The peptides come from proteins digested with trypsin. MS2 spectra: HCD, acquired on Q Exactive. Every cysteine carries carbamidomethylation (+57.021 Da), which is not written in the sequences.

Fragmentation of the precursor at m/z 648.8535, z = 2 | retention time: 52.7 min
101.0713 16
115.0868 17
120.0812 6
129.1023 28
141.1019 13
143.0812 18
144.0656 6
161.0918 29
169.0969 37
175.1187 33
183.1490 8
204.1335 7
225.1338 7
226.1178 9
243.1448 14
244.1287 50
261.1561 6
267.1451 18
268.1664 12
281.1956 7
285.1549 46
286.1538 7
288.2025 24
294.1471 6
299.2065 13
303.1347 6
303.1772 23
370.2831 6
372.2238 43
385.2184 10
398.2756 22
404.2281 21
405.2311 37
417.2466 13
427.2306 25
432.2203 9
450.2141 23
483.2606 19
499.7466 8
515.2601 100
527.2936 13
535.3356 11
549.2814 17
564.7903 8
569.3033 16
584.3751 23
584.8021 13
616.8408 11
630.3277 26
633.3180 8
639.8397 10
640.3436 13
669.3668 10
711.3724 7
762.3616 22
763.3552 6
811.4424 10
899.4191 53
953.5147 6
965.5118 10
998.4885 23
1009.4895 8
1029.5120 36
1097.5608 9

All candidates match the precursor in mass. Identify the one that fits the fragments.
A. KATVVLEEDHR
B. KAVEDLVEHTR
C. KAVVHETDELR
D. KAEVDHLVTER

It is C, KAVVHETDELR. For the b and y ions, the match counts are 4 for A, 7 for B, 17 for C and 4 for D.

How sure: highly likely
Peak assignments: 899.4191 is y7, 175.1187 is y1, 288.2025 is y2, 998.4885 is y8, 450.2141 is y7 2+, 398.2756 is b4, 762.3616 is y6, 549.2814 is y9 2+, 417.2466 is y3, 640.3436 is precursor-H2O 2+ isotope, 584.8021 is y10 2+, 299.2065 is b3, 268.1664 is b5 2+, 535.3356 is b5, 639.8397 is precursor-H2O 2+, 1097.5608 is y9, 432.2203 is b8-NH3 2+, 1009.4895 is b9, 499.7466 is y8 2+, 633.3180 is y5, 281.1956 is b3-H2O, 370.2831 is a4